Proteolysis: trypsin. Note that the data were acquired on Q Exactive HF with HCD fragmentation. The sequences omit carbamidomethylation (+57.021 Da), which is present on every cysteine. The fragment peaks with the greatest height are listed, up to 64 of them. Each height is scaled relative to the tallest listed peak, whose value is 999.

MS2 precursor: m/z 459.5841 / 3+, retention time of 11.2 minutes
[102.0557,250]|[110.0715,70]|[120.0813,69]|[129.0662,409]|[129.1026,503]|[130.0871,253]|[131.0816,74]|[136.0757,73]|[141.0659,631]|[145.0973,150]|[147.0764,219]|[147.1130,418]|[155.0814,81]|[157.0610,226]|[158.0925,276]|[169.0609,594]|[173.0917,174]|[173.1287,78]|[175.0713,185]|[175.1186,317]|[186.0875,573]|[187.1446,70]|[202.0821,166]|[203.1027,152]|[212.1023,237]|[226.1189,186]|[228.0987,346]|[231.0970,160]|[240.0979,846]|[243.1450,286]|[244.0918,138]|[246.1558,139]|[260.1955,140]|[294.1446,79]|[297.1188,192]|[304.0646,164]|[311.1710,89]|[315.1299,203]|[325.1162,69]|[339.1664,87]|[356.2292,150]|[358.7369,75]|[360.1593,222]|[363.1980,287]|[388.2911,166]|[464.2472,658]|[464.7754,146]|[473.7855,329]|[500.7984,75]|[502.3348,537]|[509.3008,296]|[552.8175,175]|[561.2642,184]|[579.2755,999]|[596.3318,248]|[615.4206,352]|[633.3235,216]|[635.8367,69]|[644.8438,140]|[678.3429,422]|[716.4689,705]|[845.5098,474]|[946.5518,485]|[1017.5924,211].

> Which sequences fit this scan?
1) ANSSATETINKLK (prob. 0.99)

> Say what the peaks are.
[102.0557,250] E immonium|[110.0715,70] unassigned|[120.0813,69] unassigned|[129.0662,409] unassigned|[129.1026,503] y1-H2O|[130.0871,253] y1-NH3|[131.0816,74] unassigned|[136.0757,73] unassigned|[141.0659,631] unassigned|[145.0973,150] unassigned|[147.0764,219] unassigned|[147.1130,418] y1|[155.0814,81] unassigned|[157.0610,226] unassigned|[158.0925,276] a2|[169.0609,594] b2-NH3|[173.0917,174] unassigned|[173.1287,78] unassigned|[175.0713,185] unassigned|[175.1186,317] unassigned|[186.0875,573] b2|[187.1446,70] unassigned|[202.0821,166] unassigned|[203.1027,152] unassigned|[212.1023,237] unassigned|[226.1189,186] unassigned|[228.0987,346] unassigned|[231.0970,160] unassigned|[240.0979,846] unassigned|[243.1450,286] unassigned|[244.0918,138] unassigned|[246.1558,139] unassigned|[260.1955,140] y2|[294.1446,79] unassigned|[297.1188,192] unassigned|[304.0646,164] unassigned|[311.1710,89] unassigned|[315.1299,203] unassigned|[325.1162,69] unassigned|[339.1664,87] unassigned|[356.2292,150] int(INK)|[358.7369,75] y6 2+|[360.1593,222] unassigned|[363.1980,287] unassigned|[388.2911,166] y3|[464.2472,658] unassigned|[464.7754,146] y8-H2O 2+|[473.7855,329] y8 2+|[500.7984,75] unassigned|[502.3348,537] y4|[509.3008,296] y9 2+|[552.8175,175] y10 2+|[561.2642,184] unassigned|[579.2755,999] unassigned|[596.3318,248] y11 2+|[615.4206,352] y5|[633.3235,216] unassigned|[635.8367,69] unassigned|[644.8438,140] y12-NH3 2+|[678.3429,422] unassigned|[716.4689,705] y6|[845.5098,474] y7|[946.5518,485] y8|[1017.5924,211] y9.

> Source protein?
Desmoplakin (DSP, P15924), residues 1517 to 1529.

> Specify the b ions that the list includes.
b2.

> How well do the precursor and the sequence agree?
Calculated m/z 459.5842 implies an error of -0.2 ppm.

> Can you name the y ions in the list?
y1, y2, y3, y4, y5, y6, y7, y8, y9, y10 and y11.